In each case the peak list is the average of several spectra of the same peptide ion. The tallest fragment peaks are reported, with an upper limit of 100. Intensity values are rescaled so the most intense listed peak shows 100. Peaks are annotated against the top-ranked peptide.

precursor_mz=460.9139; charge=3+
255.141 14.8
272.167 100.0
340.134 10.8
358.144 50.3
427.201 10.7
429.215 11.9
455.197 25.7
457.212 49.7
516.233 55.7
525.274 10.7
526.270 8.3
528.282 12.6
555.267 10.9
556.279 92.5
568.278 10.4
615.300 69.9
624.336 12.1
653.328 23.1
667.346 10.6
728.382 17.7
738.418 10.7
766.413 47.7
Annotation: 272.167 y2 +PR | 516.233 y4 +ED | 615.300 y5 +V | 728.382 y6 +L | 358.144 b3 +GYH | 457.212 b4 +V | 556.279 b5 +V | 653.328 b6 +P | 766.413 b7 +L | 255.141 y2-NH3 | 340.134 b3-H2O | 429.215 a4 | 528.282 a5 | 738.418 a7
Candidates:
- GYHVVPLVEDPR 99%
Modified residues: none
Molecular formula: C63H97N17O18
Monoisotopic mass: 1379.7197 Da
Cleavages seen: 7 of 11
Residues whose order the peaks leave open: G1-H3, E9-D10, P11-R12

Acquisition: The sample was prepared from Zea mays. The technique used to fragment the peptides was CID.